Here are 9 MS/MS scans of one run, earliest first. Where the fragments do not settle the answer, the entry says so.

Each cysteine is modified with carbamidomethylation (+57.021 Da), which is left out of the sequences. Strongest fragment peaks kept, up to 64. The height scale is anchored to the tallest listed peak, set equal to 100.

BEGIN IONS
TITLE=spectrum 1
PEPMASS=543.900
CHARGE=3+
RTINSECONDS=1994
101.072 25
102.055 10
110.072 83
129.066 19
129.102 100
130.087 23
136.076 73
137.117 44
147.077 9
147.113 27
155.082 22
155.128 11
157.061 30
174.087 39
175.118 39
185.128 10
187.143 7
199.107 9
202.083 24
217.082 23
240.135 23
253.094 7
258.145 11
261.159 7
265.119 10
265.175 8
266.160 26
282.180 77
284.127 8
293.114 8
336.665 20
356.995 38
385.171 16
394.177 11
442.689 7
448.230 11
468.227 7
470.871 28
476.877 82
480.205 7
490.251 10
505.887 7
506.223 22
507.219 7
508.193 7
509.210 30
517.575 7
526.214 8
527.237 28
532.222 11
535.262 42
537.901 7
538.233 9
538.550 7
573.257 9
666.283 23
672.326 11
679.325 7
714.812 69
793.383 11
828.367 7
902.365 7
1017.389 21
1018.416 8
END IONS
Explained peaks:
y1	175.118
y3	448.230
y4	535.262
y5	672.326
y5^2	336.665
y6^2	394.177
y7	902.365
y8	1017.389
y8^2	509.210
y9^2	573.257
y11^2	666.283
y12^2	714.812
y12^3	476.877
y13^3	505.887
b2	202.083
y6-H2O^2	385.171
y7-H2O^2	442.689
a2	174.087
prec-H2O^3	537.901
prec-NH3^3	538.233
internal PGE	284.127
imm. E	102.055
imm. H	110.072
Proposed peptide: NSPGEKN[Deamidated]DDHSSWR
Assignment confidence: 99%
Formula: C66H96N22O27
Measured neutral mass: 1628.678 Da
Residues whose order the peaks leave open: G4-E5, S12-W13

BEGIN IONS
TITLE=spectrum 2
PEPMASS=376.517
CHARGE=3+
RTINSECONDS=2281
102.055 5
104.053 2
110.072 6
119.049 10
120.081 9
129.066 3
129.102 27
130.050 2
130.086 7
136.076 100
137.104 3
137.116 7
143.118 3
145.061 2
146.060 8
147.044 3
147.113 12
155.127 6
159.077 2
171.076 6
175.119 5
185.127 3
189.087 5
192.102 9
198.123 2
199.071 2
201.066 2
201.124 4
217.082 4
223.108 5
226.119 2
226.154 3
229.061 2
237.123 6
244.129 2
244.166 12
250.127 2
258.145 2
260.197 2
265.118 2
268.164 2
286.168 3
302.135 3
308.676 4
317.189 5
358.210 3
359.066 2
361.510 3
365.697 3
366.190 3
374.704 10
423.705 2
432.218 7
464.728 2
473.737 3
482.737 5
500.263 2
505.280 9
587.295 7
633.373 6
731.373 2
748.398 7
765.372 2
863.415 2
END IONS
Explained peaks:
y1	147.113
y2	244.166
y3	358.210
y4	505.280
y5	633.373
y5^2	317.189
y6	748.398
y6^2	374.704
y7^2	432.218
y8^2	482.737
b2	265.118
y1-H2O	129.102
y1-NH3	130.086
y2-H2O	226.154
y5-NH3^2	308.676
y6-NH3	731.373
y6-NH3^2	366.190
y7-NH3^2	423.705
y8-H2O^2	473.737
a2	237.123
internal TD-CO	189.087
internal TD-H2O	199.071
internal TD	217.082
internal N[Deamidated]K	244.129
imm. F	120.081
imm. Y	136.076
Proposed peptide: YTDN[Deamidated]KFNPK
Assignment confidence: 99%
Formula: C51H74N12O17
Measured neutral mass: 1126.529 Da
Residues whose order the peaks leave open: none

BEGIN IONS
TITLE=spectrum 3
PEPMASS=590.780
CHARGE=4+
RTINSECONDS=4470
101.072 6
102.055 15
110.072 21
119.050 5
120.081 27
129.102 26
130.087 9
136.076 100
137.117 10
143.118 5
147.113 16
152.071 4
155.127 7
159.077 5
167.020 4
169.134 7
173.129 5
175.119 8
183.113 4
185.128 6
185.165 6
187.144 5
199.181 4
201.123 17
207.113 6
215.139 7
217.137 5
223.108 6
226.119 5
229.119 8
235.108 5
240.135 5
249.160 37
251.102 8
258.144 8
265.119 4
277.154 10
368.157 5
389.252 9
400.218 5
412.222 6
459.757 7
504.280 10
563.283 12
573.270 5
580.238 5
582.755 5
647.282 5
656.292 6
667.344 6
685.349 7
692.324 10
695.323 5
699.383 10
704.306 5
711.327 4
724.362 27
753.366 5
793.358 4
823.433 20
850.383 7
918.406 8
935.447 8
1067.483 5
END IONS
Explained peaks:
y1	147.113
y3	389.252
y4	504.280
y5	667.344
y6	724.362
y7	823.433
y7^2	412.222
y18^3	695.323
b2	277.154
b9	1067.483
y1-H2O	129.102
y1-NH3	130.087
b10-NH3^2	582.755
b11-NH3^2	647.282
b12-NH3^2	704.306
a2	249.160
internal LT-CO	187.144
internal LT	215.139
internal TEH	368.157
imm. E	102.055
imm. H	110.072
imm. Y	136.076
Proposed peptide: YLTEHPDPNNENIVGYN[Deamidated]NKK
Assignment confidence: 85%
Other possibilities: YLTEHPDPNNENIVGYNN[Deamidated]KK (5%)
Localization is not certain.
Formula: C103H154N28O36
Measured neutral mass: 2359.091 Da
Residues whose order the peaks leave open: Y1-L2, T3-N9, N10-I13, N18-K19

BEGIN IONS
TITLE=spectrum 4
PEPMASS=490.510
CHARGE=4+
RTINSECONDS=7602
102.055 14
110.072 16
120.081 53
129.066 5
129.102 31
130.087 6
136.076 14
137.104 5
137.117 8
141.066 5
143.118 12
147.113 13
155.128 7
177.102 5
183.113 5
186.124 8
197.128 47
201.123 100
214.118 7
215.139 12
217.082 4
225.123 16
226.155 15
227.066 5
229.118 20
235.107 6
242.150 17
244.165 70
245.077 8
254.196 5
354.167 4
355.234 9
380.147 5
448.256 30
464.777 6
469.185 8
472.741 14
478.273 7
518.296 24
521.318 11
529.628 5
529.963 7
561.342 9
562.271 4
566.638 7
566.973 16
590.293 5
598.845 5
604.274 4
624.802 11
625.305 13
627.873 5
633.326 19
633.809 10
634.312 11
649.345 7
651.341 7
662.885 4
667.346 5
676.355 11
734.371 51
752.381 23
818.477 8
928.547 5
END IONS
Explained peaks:
y1	147.113
y2	244.165
y4	448.256
y5	561.342
y8	818.477
y9^2	478.273
y11^2	598.845
y12^2	662.885
y14^3	529.628
y1-H2O	129.102
y1-NH3	130.087
y2-H2O	226.155
b2-H2O	225.123
b3-H2O	354.167
b9-NH3^2	562.271
b10-H2O^2	590.293
b11-H2O^2	633.809
a1	102.055
a2	215.139
imm. H	110.072
imm. F	120.081
y14^3 isotope	529.963
b11-H2O^2 isotope	634.312
Proposed peptide: ELEDFKLQHGSILGFPK with an M+1 precursor
Assignment confidence: 65%
Other possibilities: ELEDFKLQ[Deamidated]HGSILGFPK (25%)
The extra dalton could be deamidation or an isotope peak.
Measured neutral mass: 1958.011 Da (M+1 peak)

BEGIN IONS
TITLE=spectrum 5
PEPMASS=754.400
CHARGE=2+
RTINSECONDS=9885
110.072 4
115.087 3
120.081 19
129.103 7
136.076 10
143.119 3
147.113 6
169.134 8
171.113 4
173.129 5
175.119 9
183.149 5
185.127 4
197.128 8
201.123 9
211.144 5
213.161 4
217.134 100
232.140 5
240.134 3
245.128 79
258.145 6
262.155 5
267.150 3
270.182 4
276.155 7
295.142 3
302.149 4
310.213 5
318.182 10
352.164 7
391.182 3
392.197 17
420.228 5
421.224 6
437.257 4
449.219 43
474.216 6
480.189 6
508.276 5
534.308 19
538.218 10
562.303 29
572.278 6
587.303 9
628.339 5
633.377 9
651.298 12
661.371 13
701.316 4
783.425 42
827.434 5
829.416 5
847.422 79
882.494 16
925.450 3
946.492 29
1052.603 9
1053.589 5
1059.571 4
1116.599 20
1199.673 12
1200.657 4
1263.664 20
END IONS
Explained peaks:
y1	147.113
y2	276.155
y3	391.182
y4	538.218
y5	651.298
y7	847.422
y8	946.492
y9	1059.571
y10	1116.599
y11	1263.664
b2	245.128
b3	392.197
b4	449.219
b5	562.303
b6	661.371
y1-H2O	129.103
y2-H2O	258.145
y4-CH4SO	474.216
y5-CH4SO	587.303
y7-CH4SO	783.425
y7-H2O	829.416
y8-CH4SO	882.494
y10-CH4SO	1052.603
y11-CH4SO	1199.673
a2	217.134
a4	421.224
a5	534.308
a6	633.377
internal GI-CO	143.119
internal VP-CO	169.134
internal GI	171.113
internal VP	197.128
internal IV	213.161
internal FF-CO	267.150
internal GIV	270.182
internal FF	295.142
internal IVP	310.213
internal FGI	318.182
internal FFG	352.164
internal PVLM[Oxidation]D	572.278
internal PVLM[Oxidation]DE	701.316
imm. F	120.081
Proposed peptide: PFFGIVPVLM[Oxidation]DEK
Assignment confidence: 99%
Formula: C72H110N14O19S
Measured neutral mass: 1506.785 Da
Residues whose order the peaks leave open: P1-F2, P7-V8

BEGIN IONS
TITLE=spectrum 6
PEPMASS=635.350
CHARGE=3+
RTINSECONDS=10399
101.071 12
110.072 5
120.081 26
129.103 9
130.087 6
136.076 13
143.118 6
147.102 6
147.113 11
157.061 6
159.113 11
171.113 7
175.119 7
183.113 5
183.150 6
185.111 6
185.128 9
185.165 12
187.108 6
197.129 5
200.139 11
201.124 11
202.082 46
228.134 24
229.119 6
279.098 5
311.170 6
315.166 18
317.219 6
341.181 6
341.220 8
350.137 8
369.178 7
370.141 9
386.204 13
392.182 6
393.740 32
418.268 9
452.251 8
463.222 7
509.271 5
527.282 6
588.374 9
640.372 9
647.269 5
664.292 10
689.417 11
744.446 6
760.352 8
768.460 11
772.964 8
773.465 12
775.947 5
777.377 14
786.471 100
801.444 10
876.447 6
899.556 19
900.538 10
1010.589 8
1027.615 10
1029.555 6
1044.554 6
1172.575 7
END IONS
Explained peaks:
y1	147.113
y3	317.219
y3^2	159.113
y4	418.268
y6	588.374
y7	689.417
y8	786.471
y8^2	393.740
y9	899.556
y10	1027.615
b2	202.082
b3	315.166
b4	386.204
b6	664.292
b7	777.377
b8	876.447
y1-H2O	129.103
y1-NH3	130.087
y4-NH3^2	201.124
y8-H2O	768.460
y10-NH3	1010.589
b4-NH3	369.178
b6-NH3	647.269
b7-NH3	760.352
internal GL-CO	143.118
internal GL	171.113
internal LA	185.128
internal NL-CO	200.139
internal NL	228.134
internal DI	229.119
internal YD	279.098
internal IVQ	341.220
internal AYD	350.137
internal YDI	392.182
internal LAYD	463.222
internal PTGLTG	527.282
imm. Q	101.071
imm. Y	136.076
Proposed peptide: SNLAYDIVQLPTGLTGIK with an M+1 precursor
Assignment confidence: 50%
Other possibilities: SNLAYDIVQ[Deamidated]LPTGLTGIK (40%)
Measured neutral mass: 1903.028 Da (M+1 peak)

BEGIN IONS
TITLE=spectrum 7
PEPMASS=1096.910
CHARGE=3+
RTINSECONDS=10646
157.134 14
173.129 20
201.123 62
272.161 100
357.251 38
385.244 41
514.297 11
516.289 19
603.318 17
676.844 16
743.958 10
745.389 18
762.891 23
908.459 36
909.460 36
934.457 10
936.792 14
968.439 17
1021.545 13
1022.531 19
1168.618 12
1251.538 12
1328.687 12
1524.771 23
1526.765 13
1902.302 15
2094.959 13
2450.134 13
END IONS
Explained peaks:
y5	516.289
y6	603.318
y8	745.389
y9	908.459
y10	1021.545
y11	1168.618
y15	1524.771
y15^2	762.891
b2	201.123
b3	272.161
b4	385.244
a2	173.129
a4	357.251
y9 isotope	909.460
Proposed peptide: TVAIPSGENQINQIALNPTGTFLYAASGNAVR with an M+1 precursor
Assignment confidence: 85%
Other possibilities: another sequence or form (15%)
Formula: C144H231N41O47
Measured neutral mass: 3287.708 Da (M+1 peak)
Residues whose order the peaks leave open: T1-V2, P5-N17, P18-T21, G28-R32

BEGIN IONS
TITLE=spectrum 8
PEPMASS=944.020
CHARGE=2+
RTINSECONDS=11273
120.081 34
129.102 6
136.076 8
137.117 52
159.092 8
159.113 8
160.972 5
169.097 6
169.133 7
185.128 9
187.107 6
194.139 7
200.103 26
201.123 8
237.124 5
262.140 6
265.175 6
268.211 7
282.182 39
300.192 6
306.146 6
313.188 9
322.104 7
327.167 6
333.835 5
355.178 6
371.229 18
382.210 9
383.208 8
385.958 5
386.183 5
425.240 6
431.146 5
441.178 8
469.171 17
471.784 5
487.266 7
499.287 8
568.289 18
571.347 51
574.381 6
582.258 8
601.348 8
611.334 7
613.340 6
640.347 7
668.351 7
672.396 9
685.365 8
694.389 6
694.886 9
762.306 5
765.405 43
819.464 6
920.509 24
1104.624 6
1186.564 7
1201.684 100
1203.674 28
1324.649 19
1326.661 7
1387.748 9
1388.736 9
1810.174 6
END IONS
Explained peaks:
y2	262.140
y5	571.347
y6	672.396
y7	819.464
y8	920.509
y10	1104.624
y11	1201.684
y11^2	601.348
y12	1387.748
y12^2	694.389
b2	187.107
b3	300.192
b4	371.229
b5	499.287
b6	685.365
y1-H2O	129.102
b2-H2O	169.097
b3-H2O	282.182
b6-NH3	668.351
b7-NH3	765.405
a2	159.113
internal IA	185.128
internal AQ	200.103
internal SI	201.123
internal IAQ	313.188
internal WPA	355.178
internal AQW	386.183
internal PLVD	425.240
imm. F	120.081
imm. W	159.092
y12^2 isotope	694.886
Proposed peptide: VSIAQWPALTFTPLVDK with an M+1 precursor
Assignment confidence: 90%
Formula: C90H140N20O24
Measured neutral mass: 1886.025 Da (M+1 peak)
Residues whose order the peaks leave open: V1-S2, A8-L9, P13-V15, D16-K17

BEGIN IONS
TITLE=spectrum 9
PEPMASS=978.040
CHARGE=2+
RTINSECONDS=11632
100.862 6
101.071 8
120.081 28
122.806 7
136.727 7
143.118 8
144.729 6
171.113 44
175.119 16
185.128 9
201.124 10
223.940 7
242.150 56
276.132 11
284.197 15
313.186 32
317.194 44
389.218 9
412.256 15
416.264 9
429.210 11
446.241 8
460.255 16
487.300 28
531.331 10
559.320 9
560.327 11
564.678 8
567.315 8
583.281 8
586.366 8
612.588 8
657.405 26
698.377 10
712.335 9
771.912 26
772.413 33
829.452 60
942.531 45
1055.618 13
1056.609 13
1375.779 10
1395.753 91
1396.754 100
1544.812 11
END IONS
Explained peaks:
y1	175.119
y3	317.194
y4	416.264
y5	487.300
y6	586.366
y7	657.405
y9	829.452
y10	942.531
y11	1055.618
y14	1395.753
y14^2	698.377
y15^2	771.912
b2	171.113
b3	284.197
b4	412.256
b5	559.320
a2	143.118
a5	531.331
internal AL	185.128
internal LQ	242.150
internal QF	276.132
internal ALQ	313.186
internal LQF	389.218
internal ALQF	460.255
internal PDQLL	567.315
imm. Q	101.071
imm. F	120.081
b5 isotope	560.327
y15^2 isotope	772.413
y14 isotope	1396.754
Proposed peptide: VALQFPDQLLGDAVAVAAR with an M+1 precursor
Assignment confidence: 90%
Formula: C88H144N24O26
Measured neutral mass: 1954.065 Da (M+1 peak)
Residues whose order the peaks leave open: V1-A2, P6-Q8, G11-D12

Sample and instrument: organism=Homo sapiens. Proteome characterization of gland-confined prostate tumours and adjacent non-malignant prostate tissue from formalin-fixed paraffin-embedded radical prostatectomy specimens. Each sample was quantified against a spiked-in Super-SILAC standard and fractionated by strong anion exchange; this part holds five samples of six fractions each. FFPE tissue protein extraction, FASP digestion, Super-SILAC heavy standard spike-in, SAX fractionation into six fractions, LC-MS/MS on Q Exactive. Sample conditions: material: prostate tissue, formalin-fixed paraffin-embedded; method: Super-SILAC spike-in standard, SAX fractionation, Q Exactive; extract: whole cell protein extract, FASP digest. Digestion enzyme: trypsin. Fragmented by HCD.